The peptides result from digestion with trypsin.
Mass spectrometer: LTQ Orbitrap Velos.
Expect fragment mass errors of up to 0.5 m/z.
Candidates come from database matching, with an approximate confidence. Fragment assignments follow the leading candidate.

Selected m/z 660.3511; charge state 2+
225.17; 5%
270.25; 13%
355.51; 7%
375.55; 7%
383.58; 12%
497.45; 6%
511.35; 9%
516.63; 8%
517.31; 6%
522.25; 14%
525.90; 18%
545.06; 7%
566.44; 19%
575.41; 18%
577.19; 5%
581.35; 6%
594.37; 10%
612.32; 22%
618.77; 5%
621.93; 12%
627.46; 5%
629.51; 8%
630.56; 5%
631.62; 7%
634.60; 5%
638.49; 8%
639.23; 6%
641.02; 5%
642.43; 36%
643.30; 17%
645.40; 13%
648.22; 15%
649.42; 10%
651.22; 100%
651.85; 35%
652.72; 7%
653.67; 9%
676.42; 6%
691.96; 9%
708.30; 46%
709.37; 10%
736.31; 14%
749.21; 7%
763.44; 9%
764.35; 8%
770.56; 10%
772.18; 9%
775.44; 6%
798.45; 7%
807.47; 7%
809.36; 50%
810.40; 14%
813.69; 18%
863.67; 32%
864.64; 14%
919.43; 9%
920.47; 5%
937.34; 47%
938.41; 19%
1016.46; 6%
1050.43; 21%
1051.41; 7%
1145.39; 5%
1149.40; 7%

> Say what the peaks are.
522.25 -> y4+ | 708.30 -> y6+ | 809.36 -> y7+ | 937.34 -> y8+ | 1050.43 -> y9+ | 525.90 -> y9++ | 575.41 -> y10++ | 270.25 -> b3+ | 511.35 -> b5+ | 612.32 -> b6+ | 798.45 -> b8+ | 1016.46 -> b10+ | 1145.39 -> b11+ | 919.43 -> y8-H2O+ | 566.44 -> y10-H2O++ | 594.37 -> b6-H2O+ | 709.37 -> y6+ isotope | 810.40 -> y7+ isotope | 938.41 -> y8+ isotope | 1051.41 -> y9+ isotope

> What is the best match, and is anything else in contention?
AVVIQTGEFAER, 0.99

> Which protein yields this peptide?
Fasciclin-2 (BEMITA_LOCUS6121, A0A9P0A8M9), residues 213 to 224.

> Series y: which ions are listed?
y4, y6, y7, y8, y9 and y10.

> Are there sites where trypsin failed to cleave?
No, none.